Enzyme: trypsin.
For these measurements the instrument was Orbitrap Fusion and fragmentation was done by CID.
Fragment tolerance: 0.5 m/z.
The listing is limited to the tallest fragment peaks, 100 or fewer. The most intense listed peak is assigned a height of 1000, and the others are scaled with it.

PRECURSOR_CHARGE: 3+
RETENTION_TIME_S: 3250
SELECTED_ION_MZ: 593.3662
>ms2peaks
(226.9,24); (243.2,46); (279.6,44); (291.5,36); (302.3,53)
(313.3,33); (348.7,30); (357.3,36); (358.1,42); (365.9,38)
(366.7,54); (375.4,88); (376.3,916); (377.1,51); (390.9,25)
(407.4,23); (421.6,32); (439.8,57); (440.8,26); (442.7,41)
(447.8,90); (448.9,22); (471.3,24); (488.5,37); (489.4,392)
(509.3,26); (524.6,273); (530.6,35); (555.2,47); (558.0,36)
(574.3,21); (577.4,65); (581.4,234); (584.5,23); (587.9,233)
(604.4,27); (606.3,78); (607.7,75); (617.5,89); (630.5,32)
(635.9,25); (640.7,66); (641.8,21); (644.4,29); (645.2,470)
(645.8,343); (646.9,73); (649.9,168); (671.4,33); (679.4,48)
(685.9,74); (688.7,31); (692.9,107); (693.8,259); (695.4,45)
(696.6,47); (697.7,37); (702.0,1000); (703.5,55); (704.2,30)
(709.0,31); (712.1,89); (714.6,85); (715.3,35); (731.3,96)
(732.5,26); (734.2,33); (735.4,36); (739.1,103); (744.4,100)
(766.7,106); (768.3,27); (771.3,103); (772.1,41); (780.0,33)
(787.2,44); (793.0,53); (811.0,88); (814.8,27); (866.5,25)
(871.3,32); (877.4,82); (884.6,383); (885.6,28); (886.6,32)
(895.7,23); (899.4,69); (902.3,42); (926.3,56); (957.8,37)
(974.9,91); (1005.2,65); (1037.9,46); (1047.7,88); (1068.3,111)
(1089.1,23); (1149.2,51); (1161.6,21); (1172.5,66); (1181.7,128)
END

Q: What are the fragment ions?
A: {"y1 +K(tmt)": 376.3, "y2 +L": 489.4, "y3 +Q": 617.5, "y4 +N": 731.3, "y5(2+) +Y": 447.8, "b6": 884.6, "b7 +Y": 1047.7, "b7(2+)": 524.6, "b8 +N": 1161.6, "b8(2+)": 581.4, "b9(2+) +Q": 645.2, "b10(2+) +L": 702.0, "y2-18": 471.3, "b10-18(2+)": 692.9, "y1 13C": 377.1, "y4 13C": 732.5, "b6 13C": 885.6}

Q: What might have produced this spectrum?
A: (tmt)-LLVSELYNQLK(tmt)
Reliability: 99%
Other candidates: none close

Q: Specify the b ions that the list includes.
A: b6, b7, b8, b9 and b10.